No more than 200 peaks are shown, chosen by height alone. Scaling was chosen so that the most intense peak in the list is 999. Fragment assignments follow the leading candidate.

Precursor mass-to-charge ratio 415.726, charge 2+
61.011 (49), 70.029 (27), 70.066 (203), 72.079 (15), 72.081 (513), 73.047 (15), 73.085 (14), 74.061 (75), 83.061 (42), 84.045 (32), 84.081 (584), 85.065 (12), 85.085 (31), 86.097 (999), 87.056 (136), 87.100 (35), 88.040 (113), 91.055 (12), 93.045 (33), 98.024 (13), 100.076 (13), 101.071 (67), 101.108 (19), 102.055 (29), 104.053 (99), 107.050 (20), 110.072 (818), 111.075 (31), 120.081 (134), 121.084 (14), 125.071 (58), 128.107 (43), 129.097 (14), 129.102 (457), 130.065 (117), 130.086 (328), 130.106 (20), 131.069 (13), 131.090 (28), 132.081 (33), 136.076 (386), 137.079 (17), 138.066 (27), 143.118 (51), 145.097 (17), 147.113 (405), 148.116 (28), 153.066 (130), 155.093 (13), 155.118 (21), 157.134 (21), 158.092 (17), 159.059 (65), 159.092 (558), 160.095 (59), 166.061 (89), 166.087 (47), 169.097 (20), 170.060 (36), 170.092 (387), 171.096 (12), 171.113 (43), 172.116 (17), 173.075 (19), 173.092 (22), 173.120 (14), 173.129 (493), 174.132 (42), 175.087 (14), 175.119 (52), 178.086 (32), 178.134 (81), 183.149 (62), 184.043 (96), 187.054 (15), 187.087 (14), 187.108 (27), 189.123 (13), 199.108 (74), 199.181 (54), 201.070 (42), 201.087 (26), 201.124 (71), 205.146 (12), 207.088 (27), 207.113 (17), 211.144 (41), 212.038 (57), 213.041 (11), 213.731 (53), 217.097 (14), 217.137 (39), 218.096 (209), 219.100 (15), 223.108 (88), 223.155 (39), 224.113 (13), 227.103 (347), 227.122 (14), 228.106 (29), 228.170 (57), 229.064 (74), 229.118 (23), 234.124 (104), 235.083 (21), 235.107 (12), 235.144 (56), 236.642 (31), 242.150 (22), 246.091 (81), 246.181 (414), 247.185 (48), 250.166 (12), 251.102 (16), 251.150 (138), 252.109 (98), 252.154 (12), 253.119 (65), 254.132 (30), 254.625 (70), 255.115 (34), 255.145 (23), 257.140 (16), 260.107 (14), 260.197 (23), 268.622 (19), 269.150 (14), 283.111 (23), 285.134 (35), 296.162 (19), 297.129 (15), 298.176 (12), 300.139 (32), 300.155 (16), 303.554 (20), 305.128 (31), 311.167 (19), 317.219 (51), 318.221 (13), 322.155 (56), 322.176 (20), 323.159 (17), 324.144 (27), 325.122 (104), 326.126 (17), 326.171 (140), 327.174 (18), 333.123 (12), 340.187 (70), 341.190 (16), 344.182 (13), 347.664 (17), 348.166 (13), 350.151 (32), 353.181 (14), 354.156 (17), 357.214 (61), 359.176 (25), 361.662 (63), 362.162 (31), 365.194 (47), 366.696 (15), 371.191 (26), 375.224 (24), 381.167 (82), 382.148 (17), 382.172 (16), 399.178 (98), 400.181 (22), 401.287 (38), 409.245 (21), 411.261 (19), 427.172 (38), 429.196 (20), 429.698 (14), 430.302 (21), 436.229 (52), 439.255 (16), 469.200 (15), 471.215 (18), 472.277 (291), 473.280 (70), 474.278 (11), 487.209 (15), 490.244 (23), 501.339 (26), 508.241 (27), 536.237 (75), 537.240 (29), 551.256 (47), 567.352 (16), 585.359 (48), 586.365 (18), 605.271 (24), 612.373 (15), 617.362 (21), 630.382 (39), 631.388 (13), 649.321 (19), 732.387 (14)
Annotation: y1 +K (147.113) | y2 +V (246.181) | y3 +E (375.224) | y4 +P (472.277) | y4^2 (236.642) | y5 +L (585.359) | b2 +NM (246.091) | b3 +L (359.176) | y1-18 (129.102) | y1-17 (130.086) | y2-18 (228.170) | y3-18 (357.214) | y5-18 (567.352) | b2-17 (229.064) | a1 (87.056) | a2 (218.096) | int LPE-18 (322.176) | int PEV (326.171) | int LPE (340.187) | int LPEV (439.255) | immonium P (70.066) | immonium V (72.081) | immonium E-18 (84.045) | immonium K-17 (84.081) | immonium L/I (86.097) | immonium K (101.108) | immonium E (102.055) | immonium M (104.053) | immonium V M+1 (73.085) | immonium K-17 M+1 (85.085) | immonium L/I M+1 (87.100) | y1-18 M+1 (130.106) | y1-17 M+1 (131.090) | y1 M+1 (148.116) | a2 M+1 (219.100) | y2 M+1 (247.185) | int PEV M+1 (327.174) | int LPE M+1 (341.190) | y4 M+1 (473.280) | y5 M+1 (586.365)
Proposed sequence: NMLPEVK
How sure: secure
Modifications: none; Calculated mass: 829.4368 Da; Bond coverage: 5 of 6; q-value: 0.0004; Protein match: Glycerol kinase (glpK, P63741); Residues: 211-217; Precursor neutral mass: 829.437 Da; Order not fixed by the main ion series: N1-M2
Looks chimeric with: TVEALGLK, 2+, precursor 415.75. Ions: b2 (201.124) | y2 (260.197) | y3 (317.219) | y4 (430.302) | y5 (501.339) | y6 (630.382)

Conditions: Biological source: Staphylococcus aureus. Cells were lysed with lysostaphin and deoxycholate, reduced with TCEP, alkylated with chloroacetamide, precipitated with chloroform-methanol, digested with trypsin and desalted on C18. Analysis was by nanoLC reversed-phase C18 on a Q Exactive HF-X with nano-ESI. Peptides were produced with trypsin as the protease.